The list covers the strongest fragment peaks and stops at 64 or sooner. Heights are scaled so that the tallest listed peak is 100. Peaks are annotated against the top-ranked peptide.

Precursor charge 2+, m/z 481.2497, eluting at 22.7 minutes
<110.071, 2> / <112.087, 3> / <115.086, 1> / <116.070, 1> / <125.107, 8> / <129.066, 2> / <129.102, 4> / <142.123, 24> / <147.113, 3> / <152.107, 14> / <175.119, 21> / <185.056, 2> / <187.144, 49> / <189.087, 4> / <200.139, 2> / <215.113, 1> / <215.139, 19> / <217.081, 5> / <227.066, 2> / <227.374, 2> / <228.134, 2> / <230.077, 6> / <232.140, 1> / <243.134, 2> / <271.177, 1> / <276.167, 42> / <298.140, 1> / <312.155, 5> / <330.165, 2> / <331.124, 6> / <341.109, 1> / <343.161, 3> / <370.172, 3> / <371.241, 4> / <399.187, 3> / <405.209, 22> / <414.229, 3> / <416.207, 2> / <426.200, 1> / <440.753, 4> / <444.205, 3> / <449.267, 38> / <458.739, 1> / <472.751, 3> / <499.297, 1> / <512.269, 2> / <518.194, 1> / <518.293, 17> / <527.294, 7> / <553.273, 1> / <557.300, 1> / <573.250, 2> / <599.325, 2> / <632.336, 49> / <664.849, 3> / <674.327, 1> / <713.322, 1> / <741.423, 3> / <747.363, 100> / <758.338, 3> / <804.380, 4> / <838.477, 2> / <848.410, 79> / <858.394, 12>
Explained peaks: 175.12 is y1, 276.17 is y2, 405.21 is y3, 518.29 is y4, 632.34 is y5, 747.36 is y6, 848.41 is y7, 215.14 is b2, 330.17 is b3, 444.21 is b4, 312.16 is b3-H2O, 426.20 is b4-H2O, 187.14 is a2, 189.09 is internal-TD-CO, 200.14 is internal-NL-CO, 217.08 is internal-TD, 228.13 is internal-NL, 230.08 is internal-DN, 243.13 is internal-LE, 331.12 is internal-TDN, 343.16 is internal-DNL, 112.09 is immonium R-NH3
Possible sequences:
- LTDNLETR (99%)
PTMs: none; Calculated monoisotopic mass: 960.4876 Da; Share of listed intensity explained: 71%; Bonds covered: 7 of 7; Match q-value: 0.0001; Protein: Myelin regulatory factor (MYRF, Q9Y2G1); Protein positions: 688-695; Neutral mass: 960.485 Da; Order not fixed by the main ion series: none

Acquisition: The origin of the sample is Homo sapiens. Protease for the digest: trypsin. Instrument used: Q Exactive HF.